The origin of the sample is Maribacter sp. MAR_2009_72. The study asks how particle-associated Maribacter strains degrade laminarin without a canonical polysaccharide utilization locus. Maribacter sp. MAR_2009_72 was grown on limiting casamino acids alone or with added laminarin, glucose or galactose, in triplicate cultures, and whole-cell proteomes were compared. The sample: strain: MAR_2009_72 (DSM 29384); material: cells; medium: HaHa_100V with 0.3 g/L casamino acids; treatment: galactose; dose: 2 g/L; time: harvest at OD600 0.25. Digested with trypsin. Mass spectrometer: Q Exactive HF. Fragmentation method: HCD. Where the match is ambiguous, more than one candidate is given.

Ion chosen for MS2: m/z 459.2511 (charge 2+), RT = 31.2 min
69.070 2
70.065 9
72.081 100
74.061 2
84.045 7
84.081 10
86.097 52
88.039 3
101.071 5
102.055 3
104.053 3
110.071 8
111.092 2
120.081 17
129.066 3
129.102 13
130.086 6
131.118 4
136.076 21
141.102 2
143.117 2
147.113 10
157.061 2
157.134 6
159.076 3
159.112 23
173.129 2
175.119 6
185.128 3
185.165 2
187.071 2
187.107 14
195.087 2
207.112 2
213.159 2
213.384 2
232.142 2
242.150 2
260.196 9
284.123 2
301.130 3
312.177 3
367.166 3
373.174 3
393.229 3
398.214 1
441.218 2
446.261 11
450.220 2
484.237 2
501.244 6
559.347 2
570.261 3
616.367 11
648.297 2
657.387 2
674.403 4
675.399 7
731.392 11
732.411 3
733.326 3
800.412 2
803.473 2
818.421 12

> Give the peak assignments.
147.113 → y_1 +K
260.196 → y_2 +L
446.261 → y_4 +GE
559.347 → y_5 +I
616.367 → y_6 +G
731.392 → y_7 +D
818.421 → y_8 +S
187.107 → b_2 +VS
129.102 → y_1-H2O
130.086 → y_1-NH3
800.412 → y_8-H2O
284.123 → b_3-H2O
159.112 → a_2
159.076 → internal-GE-CO
187.071 → internal-GE
373.174 → internal-SDGI
72.081 → Imm-V
84.045 → Imm-E-H2O
84.081 → Imm-K-NH3
86.097 → Imm-L/I
88.039 → Imm-D
102.055 → Imm-E

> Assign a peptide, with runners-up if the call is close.
VSDGIGELK
Reliability: high, 99%